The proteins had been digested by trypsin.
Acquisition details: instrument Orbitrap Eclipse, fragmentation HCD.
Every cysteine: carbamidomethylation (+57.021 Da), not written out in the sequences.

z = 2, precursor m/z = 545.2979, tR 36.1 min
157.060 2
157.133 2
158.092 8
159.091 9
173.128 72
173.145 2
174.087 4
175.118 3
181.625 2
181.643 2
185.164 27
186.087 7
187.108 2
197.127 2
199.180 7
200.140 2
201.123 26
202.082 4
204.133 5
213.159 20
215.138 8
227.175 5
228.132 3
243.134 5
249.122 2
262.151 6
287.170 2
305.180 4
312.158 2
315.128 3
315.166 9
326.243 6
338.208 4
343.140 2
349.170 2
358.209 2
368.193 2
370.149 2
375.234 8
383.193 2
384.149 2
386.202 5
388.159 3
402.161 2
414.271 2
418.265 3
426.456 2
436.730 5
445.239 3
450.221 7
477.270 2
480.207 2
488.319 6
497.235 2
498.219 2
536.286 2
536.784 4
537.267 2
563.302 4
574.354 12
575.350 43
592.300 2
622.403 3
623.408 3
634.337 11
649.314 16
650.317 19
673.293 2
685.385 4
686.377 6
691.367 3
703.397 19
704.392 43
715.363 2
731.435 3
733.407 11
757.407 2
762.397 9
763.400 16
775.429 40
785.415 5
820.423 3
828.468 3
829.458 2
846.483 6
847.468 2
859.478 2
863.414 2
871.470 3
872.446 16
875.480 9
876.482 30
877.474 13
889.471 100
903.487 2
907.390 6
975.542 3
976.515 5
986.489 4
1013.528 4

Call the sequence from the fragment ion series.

Precursor m/z 545.2979 at 2+ works out to 1088.581 Da neutral mass.

y series, read from the C-terminus, starting from water plus a proton (19.018):
y1 175.118: +156.100 = R
y2 262.151: +87.033 = S
y3 375.234: +113.083 = L/I
y4 488.319: +113.085 = L/I
y5 575.350: +87.031 = S
y6 704.392: +129.042 = E
y7 775.429: +71.037 = A
y8 889.471: +114.042 = N
Between the last y ion and the whole peptide (MH+): 200.12 = maybe L/I + S, or T + V; order not shown

The b-ion series, read from the N-terminus, with a start of 1.007 (one proton):
b2 201.123: +200.116 = maybe L/I + S, or T + V; order not shown
b3 315.166: +114.043 = N
b4 386.202: +71.036 = A
b(n) 715.363: +329.161 = a stretch that the mass alone does not identify
From the last b ion to the whole peptide (MH+ - H2O): 356.21 = a stretch that the mass alone does not identify

Partial sequence: <200.116>NAESLLSR. L stands for leucine or isoleucine, which have the same mass.

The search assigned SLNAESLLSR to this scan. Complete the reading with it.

- SL: calculated 200.116, observed 200.116
The peptide's calculated mass is 1088.583 Da.

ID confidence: 0.99
Peak annotations: 175.118 is y1, 262.151 is y2, 375.234 is y3, 488.319 is y4, 575.350 is y5, 704.392 is y6, 775.429 is y7, 889.471 is y8, 445.239 is y8^2, 201.123 is b2, 315.166 is b3, 386.202 is b4, 715.363 is b7, 158.092 is y1-NH3, 358.209 is y3-NH3, 686.377 is y6-H2O, 872.446 is y8-NH3, 436.730 is y8-NH3^2, 368.193 is b4-H2O, 497.235 is b5-H2O, 498.219 is b5-NH3, 173.128 is a2, 287.170 is a3, 536.286 is prec-H2O^2, 536.784 is prec-NH3^2, 186.087 is int NA, 199.180 is int LL-CO, 200.140 is int LN-CO, 227.175 is int LL, 228.132 is int LN, 315.128 is int NAE, 402.161 is int NAES
Another precursor seems to contribute: LVLLGDSSVGK (2+, m/z 544.32): 204.133 is y2, 213.159 is b2, 326.243 is b3, 477.270 is y5, 649.314 is y7, 762.397 is y8, 875.480 is y9